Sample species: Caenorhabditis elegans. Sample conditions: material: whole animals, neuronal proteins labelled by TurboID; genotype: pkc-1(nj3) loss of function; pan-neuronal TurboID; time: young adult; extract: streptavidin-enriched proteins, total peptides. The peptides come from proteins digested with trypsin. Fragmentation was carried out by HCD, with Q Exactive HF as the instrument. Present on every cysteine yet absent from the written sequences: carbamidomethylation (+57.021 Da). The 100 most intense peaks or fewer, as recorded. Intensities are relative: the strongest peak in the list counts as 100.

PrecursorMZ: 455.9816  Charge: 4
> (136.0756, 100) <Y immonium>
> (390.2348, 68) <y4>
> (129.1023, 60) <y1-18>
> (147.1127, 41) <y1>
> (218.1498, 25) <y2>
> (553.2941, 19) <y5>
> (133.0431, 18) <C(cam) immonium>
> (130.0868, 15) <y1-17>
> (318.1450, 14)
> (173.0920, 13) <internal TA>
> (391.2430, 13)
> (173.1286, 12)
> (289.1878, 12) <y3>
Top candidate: KLLHMAGIEDCYTAAK (probable)
PTMs: only the fixed ones | Molecular formula: C79H129N21O24S2 | Monoisotopic mass: 1819.8961 Da | Cleavages seen: 5 of 15 | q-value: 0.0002 | Source protein: Small ribosomal subunit protein uS5 (rps-2, P51403) | Position in protein: 208-223 | Species: Caenorhabditis elegans | Neutral mass: 1819.897 Da